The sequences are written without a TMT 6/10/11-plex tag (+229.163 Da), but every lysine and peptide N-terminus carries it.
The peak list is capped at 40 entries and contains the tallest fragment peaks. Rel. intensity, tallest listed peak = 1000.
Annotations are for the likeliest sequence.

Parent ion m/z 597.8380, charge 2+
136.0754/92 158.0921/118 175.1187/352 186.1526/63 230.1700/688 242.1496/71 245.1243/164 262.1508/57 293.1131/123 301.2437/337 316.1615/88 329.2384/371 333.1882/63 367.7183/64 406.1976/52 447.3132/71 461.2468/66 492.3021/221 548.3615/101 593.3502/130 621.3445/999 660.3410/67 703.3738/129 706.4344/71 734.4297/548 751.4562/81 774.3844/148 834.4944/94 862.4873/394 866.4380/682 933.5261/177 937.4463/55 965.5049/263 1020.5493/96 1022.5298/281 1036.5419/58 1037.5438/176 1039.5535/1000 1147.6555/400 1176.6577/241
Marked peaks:
y1: 175.1187
y2: 262.1508
y3: 333.1882
y4: 461.2468
y6: 703.3738
y7: 866.4380
b1: 329.2384
b2: 492.3021
b3: 621.3445
b4: 734.4297
b5: 862.4873
b6: 933.5261
b7: 1020.5493
y1-NH3: 158.0921
y2-NH3: 245.1243
y3-NH3: 316.1615
a1: 301.2437
a3: 593.3502
a4: 706.4344
a5: 834.4944
internal LQ: 242.1496
internal YE: 293.1131
internal YEL: 406.1976
imm(Y): 136.0754
intact tag: 230.1700
Sequences that fit:
1) VYELQASR | 0.99
Elemental formula: C50[13C]4H88N13[15N]O16
Calculated mass: 1193.6607 Da
Matched intensity: 67%
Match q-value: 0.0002
Order taken from the database: none

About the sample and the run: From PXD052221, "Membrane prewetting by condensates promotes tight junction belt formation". Sample source (organism): Canis lupus familiaris. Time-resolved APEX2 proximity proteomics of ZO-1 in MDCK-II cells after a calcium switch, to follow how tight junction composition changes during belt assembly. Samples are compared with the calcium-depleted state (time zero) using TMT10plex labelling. Conditions of this sample: strain: MDCK-II. Proteins were subjected to digestion with trypsin. Recorded on Orbitrap Fusion Lumos.